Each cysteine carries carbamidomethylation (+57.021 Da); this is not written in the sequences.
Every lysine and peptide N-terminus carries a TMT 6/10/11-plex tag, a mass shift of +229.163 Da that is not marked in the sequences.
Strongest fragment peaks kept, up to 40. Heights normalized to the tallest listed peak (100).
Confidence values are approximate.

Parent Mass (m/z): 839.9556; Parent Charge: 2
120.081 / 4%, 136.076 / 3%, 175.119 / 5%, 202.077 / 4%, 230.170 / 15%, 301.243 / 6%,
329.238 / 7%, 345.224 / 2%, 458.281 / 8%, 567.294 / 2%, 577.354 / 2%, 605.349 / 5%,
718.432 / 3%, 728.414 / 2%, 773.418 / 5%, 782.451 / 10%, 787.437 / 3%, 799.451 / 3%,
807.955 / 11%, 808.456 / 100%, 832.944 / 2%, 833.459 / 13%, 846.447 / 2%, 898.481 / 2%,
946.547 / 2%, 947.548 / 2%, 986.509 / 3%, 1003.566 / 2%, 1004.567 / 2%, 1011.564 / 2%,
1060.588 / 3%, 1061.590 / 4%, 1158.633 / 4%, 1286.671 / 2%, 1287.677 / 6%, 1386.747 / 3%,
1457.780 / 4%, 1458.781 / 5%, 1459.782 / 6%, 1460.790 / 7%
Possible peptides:
* VEFIDIGGPSM[Oxidation]LR 99%
PTMs: oxidation on M11; Elemental formula: C72[13C]4H124N17[15N]O22S; Calculated mass: 1677.8963 Da; Bonds covered: 9 of 12; Residues whose order the peaks leave open: P9-L12
Peak labels:
120.081 / 4% [imm(F)], 136.076 / 3% [?], 175.119 / 5% [y1], 202.077 / 4% [?], 230.170 / 15% [whole tag], 301.243 / 6% [a1],
329.238 / 7% [b1], 345.224 / 2% [?], 458.281 / 8% [b2], 567.294 / 2% [?], 577.354 / 2% [a3], 605.349 / 5% [b3],
718.432 / 3% [b4], 728.414 / 2% [?], 773.418 / 5% [?], 782.451 / 10% [y8-64], 787.437 / 3% [?], 799.451 / 3% [?],
807.955 / 11% [p-64^2], 808.456 / 100% [?], 832.944 / 2% [?], 833.459 / 13% [b5], 846.447 / 2% [y8], 898.481 / 2% [?],
946.547 / 2% [b6], 947.548 / 2% [b6+i], 986.509 / 3% [?], 1003.566 / 2% [b7], 1004.567 / 2% [b7+i], 1011.564 / 2% [?],
1060.588 / 3% [b8], 1061.590 / 4% [?], 1158.633 / 4% [?], 1286.671 / 2% [y12-64], 1287.677 / 6% [?], 1386.747 / 3% [?],
1457.780 / 4% [?], 1458.781 / 5% [?], 1459.782 / 6% [?], 1460.790 / 7% [?]

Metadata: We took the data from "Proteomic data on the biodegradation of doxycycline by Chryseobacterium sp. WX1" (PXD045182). Organism of origin: Chryseobacterium sp. P567. Peptides were generated by digestion with trypsin. Spectra were acquired by HCD fragmentation; the instrument was Orbitrap Exploris 480.